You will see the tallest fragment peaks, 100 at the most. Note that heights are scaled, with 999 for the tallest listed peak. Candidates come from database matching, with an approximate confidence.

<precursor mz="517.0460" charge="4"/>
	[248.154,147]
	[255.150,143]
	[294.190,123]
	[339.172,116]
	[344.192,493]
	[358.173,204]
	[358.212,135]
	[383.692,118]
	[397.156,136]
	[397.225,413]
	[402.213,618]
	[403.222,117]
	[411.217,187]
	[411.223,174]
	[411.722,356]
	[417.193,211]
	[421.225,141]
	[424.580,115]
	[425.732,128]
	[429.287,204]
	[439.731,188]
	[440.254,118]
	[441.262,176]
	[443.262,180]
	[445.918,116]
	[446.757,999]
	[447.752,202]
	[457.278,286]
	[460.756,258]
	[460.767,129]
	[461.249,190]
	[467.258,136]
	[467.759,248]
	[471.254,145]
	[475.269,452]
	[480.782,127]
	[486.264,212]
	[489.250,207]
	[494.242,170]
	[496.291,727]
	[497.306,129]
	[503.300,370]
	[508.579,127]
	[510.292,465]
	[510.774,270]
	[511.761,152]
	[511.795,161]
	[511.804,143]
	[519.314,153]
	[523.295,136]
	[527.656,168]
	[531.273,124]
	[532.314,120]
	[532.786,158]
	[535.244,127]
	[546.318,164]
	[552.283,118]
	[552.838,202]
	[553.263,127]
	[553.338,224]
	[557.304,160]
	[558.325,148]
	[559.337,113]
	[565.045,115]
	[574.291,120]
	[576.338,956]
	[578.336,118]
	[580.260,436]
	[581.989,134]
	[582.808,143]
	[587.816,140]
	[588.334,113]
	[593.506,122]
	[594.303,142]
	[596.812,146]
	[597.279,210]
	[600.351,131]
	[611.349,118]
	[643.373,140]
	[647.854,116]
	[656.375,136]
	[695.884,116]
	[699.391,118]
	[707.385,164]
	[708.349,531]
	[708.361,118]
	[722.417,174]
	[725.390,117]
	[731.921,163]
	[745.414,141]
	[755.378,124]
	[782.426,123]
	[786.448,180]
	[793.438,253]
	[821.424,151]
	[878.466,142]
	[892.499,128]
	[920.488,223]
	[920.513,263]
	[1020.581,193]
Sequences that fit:
- MREYKLVVLGSGGVGKSALT, probability 99%
Modifications: none
Formula: C91H157N25O27S
Residues whose order the peaks leave open: M1-E3, S11-G13, K16-T20
Peak identities: 344.192: int GKSA, 397.225: b10+++, 402.213: b6-H2O++, 411.223: b6++, 417.193: b3+, 460.756: b7++, 467.258: y11++, 510.292: b8++, 519.314: y5+, 558.325: y6-H2O+, 576.338: y6+, 580.260: b4+, 695.884: b13++, 708.349: b5+, 745.414: b14++, 793.438: a6+, 821.424: b6+, 920.513: b7+

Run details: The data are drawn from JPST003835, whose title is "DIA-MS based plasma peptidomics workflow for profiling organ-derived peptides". Biological source: Mus musculus. The sample: material: hippocampus; extract: endogenous peptide extract. Was there a digestion step? No, the peptides were measured without protease treatment. Acquisition was done on timsTOF HT.